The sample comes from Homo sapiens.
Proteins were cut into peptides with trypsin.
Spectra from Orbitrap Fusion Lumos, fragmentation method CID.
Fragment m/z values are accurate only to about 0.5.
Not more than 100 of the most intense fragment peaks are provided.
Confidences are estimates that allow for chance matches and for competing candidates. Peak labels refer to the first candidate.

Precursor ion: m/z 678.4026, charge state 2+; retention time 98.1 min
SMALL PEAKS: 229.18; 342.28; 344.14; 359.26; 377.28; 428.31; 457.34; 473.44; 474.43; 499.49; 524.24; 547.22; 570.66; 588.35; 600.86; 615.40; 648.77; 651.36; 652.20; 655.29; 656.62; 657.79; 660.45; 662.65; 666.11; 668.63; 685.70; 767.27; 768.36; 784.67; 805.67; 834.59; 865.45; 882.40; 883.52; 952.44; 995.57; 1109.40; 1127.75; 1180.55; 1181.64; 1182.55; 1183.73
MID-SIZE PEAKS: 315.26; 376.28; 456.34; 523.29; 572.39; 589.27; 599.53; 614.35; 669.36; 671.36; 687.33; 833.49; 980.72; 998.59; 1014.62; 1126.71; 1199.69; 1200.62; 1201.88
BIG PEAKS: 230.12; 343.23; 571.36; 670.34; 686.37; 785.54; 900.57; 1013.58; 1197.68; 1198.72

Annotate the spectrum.
y1 = 376.28; y2 = 523.29; y3 = 670.34; y4 = 785.54; y5 = 900.57; y6 = 1013.58; b1 = 343.23; b2 = 456.34; b3 = 571.36; b4 = 686.37; b5 = 833.49; b6 = 980.72; y5-H2O = 882.40; a1 = 315.26; a2 = 428.31; a6 = 952.44; precursor-H2O²⁺ = 669.36; y1 13C = 377.28; b2 13C = 457.34; y2 13C = 524.24; b3 13C = 572.39; y3 13C = 671.36; b4 13C = 687.33; b5 13C = 834.59; y6 13C = 1014.62

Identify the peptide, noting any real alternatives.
{"(tmt)-LLDDFFK(tmt)": 0.99}

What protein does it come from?
6-phosphogluconate dehydrogenase, decarboxylating (PGD, P52209), residues 390 to 396.

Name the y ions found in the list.
y1, y2, y3, y4, y5 and y6.